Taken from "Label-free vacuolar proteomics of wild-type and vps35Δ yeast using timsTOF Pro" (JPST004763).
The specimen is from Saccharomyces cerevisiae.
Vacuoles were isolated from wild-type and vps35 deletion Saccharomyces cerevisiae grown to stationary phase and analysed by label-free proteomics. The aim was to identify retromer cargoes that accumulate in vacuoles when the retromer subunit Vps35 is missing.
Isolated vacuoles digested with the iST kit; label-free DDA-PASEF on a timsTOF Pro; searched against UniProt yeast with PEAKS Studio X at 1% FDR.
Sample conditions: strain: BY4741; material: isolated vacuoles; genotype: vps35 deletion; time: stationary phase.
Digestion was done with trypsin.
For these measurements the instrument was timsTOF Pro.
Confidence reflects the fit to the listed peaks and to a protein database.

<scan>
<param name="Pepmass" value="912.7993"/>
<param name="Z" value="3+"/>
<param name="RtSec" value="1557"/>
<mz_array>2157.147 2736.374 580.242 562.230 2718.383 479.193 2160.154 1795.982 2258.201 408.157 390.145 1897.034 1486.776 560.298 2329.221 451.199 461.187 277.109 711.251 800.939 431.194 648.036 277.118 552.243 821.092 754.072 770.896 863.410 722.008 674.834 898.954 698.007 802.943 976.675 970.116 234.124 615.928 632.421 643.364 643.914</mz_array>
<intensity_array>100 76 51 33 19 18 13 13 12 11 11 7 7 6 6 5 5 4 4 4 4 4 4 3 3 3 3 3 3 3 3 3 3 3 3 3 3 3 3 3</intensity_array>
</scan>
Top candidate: EFMATPYTPVIPINDNFIITHFR 90%
Molecular formula: C129H190N30O34S
Explained intensity: 78%
Protein's organism: Saccharomyces cerevisiae
Assigned peaks:
- 277.118: b2
- 390.145: b3-18
- 408.157: b3
- 451.199: a4
- 461.187: b4-18
- 479.193: b4
- 560.298: y4
- 562.230: b5-18
- 580.242: b5
- 1486.776: y12
- 1795.982: y15
- 1897.034: y16
- 2157.147: y18
- 2258.201: y19
- 2329.221: y20
- 2736.374: precursor